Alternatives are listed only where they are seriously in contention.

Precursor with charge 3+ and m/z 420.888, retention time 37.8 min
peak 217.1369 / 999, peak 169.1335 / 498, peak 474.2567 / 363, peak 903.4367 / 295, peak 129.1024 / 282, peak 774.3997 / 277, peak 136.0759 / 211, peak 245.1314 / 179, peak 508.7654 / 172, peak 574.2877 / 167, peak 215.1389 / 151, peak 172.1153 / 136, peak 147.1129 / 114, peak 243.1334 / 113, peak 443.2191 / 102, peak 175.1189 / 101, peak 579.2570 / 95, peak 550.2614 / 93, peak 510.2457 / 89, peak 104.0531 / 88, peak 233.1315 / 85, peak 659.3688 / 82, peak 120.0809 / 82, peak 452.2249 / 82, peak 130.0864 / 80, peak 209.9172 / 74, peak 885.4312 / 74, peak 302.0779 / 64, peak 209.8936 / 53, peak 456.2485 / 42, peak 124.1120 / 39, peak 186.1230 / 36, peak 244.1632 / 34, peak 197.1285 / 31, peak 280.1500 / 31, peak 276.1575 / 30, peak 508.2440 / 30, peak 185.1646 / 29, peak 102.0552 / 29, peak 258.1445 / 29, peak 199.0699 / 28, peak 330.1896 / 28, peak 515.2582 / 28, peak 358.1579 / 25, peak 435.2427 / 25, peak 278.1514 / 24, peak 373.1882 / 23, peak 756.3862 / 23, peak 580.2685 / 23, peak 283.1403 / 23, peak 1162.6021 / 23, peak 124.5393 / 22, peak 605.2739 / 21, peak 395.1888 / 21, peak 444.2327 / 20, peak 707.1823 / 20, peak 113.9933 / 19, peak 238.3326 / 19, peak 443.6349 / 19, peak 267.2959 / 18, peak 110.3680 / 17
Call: IMIEDGKPTEK (0.99)
Mods: none; Formula: C54H93N13O19S; Share of listed intensity explained: 64%; Precursor neutral mass: 1259.642 Da
Explained peaks:
imm. E	102.0552
imm. M	104.0531
y1-H2O	129.1024
y1-NH3	130.0864
y1	147.1129
int. GK	186.1230
int. IE-CO	215.1389
a2	217.1369
int. IE	243.1334
b2	245.1314
y2-H2O	258.1445
y2	276.1575
y6^2+	330.1896
y8-H2O^2+	443.2191
y8^2+	452.2249
y4-H2O	456.2485
y4	474.2567
y9^2+	508.7654
y10^2+	574.2877
y6	659.3688
y7-H2O	756.3862
y7	774.3997
y8-H2O	885.4312
y8	903.4367

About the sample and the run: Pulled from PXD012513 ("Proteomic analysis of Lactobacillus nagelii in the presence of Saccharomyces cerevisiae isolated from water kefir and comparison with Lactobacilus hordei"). Sample details: organism: Liquorilactobacillus hordei; strain: TMW 1.1822; material: whole culture cells; treatment: none (single culture); time: 10 hour; medium: water kefir medium. Protease used: trypsin. Mass spectrometer: Q Exactive HF. Fragmentation method: HCD.